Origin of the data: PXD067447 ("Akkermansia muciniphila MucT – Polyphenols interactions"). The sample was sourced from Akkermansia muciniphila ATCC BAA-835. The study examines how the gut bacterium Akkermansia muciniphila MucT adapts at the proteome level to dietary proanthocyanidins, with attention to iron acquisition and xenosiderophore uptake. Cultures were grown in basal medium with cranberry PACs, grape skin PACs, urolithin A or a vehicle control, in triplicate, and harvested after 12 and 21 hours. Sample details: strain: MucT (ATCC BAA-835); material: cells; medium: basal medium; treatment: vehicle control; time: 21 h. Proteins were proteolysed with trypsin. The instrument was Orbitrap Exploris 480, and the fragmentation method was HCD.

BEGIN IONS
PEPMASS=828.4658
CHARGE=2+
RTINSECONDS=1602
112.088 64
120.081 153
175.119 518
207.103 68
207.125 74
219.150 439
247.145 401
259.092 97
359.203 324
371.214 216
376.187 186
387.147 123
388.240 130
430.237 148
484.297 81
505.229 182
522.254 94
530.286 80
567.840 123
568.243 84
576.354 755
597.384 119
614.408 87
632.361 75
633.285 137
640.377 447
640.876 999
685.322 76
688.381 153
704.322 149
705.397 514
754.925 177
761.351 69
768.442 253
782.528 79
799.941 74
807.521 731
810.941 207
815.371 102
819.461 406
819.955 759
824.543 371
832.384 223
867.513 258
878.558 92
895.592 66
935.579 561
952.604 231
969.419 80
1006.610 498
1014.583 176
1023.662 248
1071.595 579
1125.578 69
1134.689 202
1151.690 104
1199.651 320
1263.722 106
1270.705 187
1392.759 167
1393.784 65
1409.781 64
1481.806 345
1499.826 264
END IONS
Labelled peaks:
175.119 → y_1
388.240 → y_3
614.408 → y_5
824.543 → y_7
895.592 → y_8
952.604 → y_9
1151.690 → y_11
576.354 → y_11^2
640.876 → y_12^2
1409.781 → y_13
705.397 → y_13^2
754.925 → y_14^2
247.145 → b_2
376.187 → b_3
505.229 → b_4
633.285 → b_5
704.322 → b_6
761.351 → b_7
832.384 → b_8
1481.806 → b_14
371.214 → y_3-NH3
484.297 → y_4-NH3
597.384 → y_5-NH3
807.521 → y_7-NH3
878.558 → y_8-NH3
935.579 → y_9-NH3
1006.610 → y_10-NH3
1134.689 → y_11-NH3
567.840 → y_11-NH3^2
1263.722 → y_12-NH3
632.361 → y_12-NH3^2
1392.759 → y_13-NH3
219.150 → a_2
819.461 → p-H2O^2
819.955 → p-NH3^2
259.092 → internal EE
112.088 → imm. R-NH3
120.081 → imm. F
Top candidate: FVEEQAGAPILLGRR (0.99)
PTMs: none; Backbone bonds with an ion: 11 of 14; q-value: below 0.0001; Observed mass: 1654.917 Da
Looks chimeric with: VGETAQGFVQPLAPSR, charge 2, m/z 828.94; its peaks: y_3 359.203, y_4 430.237, y_6 640.377, y_10 1071.595, y_11 1199.651